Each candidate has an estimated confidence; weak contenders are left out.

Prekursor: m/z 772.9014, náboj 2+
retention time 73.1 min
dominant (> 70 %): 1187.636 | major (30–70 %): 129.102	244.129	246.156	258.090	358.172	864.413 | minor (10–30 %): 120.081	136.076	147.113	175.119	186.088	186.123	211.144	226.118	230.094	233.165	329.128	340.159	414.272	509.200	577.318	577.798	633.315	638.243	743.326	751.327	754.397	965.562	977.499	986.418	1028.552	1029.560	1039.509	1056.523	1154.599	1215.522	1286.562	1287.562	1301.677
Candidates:
- N[Deamidated]KNPLIILESC[Carbamidomethyl]DK (confidence 95%)
PTMs: deamidation on N1 and carbamidomethylation on C11; Precursor error: -2.2 ppm; Cleavages seen: 8 of 12; Neutral mass: 1543.788 Da; Stretches of unproven order: N1-K2, P4-L5, S10-D12
Interpreted peaks: 147.113 y1, 509.200 y4, 638.243 y5, 751.327 y6, 864.413 y7, 977.499 y8, 1187.636 y10, 1301.677 y11, 244.129 b2, 358.172 b3, 129.102 y1-H2O, 226.118 b2-H2O, 340.159 b3-H2O, 211.144 PL internal

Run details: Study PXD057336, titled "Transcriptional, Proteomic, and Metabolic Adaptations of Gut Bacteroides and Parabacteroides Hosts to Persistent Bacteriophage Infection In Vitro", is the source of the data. Digestion: trypsin. Instrument = Orbitrap Exploris 480; fragmentation = HCD.